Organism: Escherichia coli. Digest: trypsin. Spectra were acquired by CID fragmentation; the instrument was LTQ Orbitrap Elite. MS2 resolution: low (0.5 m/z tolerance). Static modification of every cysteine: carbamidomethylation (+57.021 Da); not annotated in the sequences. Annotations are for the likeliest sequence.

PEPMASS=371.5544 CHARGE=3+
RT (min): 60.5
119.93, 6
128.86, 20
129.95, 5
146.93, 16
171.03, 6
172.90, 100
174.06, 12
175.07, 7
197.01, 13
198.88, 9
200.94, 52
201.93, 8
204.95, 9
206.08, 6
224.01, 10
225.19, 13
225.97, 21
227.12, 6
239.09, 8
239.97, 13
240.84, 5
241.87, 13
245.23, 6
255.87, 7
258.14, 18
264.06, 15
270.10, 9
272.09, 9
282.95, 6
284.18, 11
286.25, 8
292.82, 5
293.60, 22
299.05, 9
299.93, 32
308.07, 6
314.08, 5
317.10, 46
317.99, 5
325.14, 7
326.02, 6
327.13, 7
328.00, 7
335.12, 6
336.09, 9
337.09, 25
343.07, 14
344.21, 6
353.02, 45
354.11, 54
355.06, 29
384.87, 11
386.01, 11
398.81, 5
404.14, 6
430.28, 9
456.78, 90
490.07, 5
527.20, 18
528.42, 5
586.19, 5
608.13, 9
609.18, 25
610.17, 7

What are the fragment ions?
y1 +K 146.93, y3 +GL 317.10, y4 +L 430.28, y5 +P 527.20, y5++ 264.06, y8++ +NRD 456.78, b2 +SL 200.94, b5 +NRD 586.19, b5++ 293.60, a2 172.90

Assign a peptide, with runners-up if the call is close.
SLNRDPLGLK
ID confidence: confident

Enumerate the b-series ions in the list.
b2 and b5.